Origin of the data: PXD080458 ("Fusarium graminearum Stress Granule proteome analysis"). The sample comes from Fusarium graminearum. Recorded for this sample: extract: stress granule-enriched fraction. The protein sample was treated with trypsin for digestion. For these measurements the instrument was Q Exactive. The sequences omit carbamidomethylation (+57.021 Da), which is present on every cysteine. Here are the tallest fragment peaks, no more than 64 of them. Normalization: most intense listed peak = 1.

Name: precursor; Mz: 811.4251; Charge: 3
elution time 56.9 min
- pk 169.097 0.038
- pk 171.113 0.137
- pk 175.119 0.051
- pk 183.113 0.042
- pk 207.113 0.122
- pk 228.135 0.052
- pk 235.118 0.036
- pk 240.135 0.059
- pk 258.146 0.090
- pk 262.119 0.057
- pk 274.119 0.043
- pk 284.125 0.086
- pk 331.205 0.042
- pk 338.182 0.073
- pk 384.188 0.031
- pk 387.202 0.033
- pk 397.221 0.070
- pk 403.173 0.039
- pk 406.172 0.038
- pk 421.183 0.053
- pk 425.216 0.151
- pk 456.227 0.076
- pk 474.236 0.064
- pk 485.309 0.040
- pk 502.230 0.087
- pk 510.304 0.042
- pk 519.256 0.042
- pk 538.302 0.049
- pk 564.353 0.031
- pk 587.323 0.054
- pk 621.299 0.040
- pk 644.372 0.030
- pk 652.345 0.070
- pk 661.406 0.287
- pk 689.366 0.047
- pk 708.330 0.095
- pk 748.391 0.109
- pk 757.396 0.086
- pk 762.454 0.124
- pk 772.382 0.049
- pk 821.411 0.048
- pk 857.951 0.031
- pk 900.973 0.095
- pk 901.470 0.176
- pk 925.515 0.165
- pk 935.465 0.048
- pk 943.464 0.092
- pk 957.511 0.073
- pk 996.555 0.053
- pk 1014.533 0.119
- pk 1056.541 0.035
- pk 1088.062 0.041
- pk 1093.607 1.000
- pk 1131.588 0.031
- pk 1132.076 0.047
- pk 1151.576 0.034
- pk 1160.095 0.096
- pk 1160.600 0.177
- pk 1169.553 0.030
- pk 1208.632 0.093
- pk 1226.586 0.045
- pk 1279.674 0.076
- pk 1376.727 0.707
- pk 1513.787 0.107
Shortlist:
#1 IGSFNLSSIHPADPAYTPLLYR (0.99)
Molecular formula: C113H170N28O32; Monoisotopic mass: 2431.2536 Da; Error: -0.1 ppm; Matched intensity: 80%; Measured neutral mass: 2431.253 Da
Interpreted peaks: 169.097: int(PA) | 171.113: b2 | 175.119: y1 | 228.135: int(NL) | 235.118: int(HP) | 240.135: b3-H2O | 258.146: b3 | 262.119: int(FN) | 284.125: int(PAD) | 331.205: y5++ | 338.182: y2 | 387.202: b4-H2O | 406.172: int(GSFN) | 421.183: int(HPAD) | 425.216: int(SSIH) | 502.230: b5-NH3 | 519.256: b5 | 538.302: y9-H2O++ | 564.353: y4 | 644.372: y5-NH3 | 661.406: y5 | 748.391: y13-H2O++ | 757.396: y13++ | 762.454: y6 | 900.973: y16++ | 901.470: b9-H2O | 925.515: y7 | 957.511: y17++ | 996.555: y8 | 1014.533: y18++ | 1056.541: b10 | 1088.062: y19++ | 1093.607: y9 | 1131.588: y20++ | 1151.576: y21-NH3++ | 1160.095: y21++ | 1160.600: y21++ isotope | 1208.632: y10 | 1279.674: y11 | 1376.727: y12 | 1513.787: y13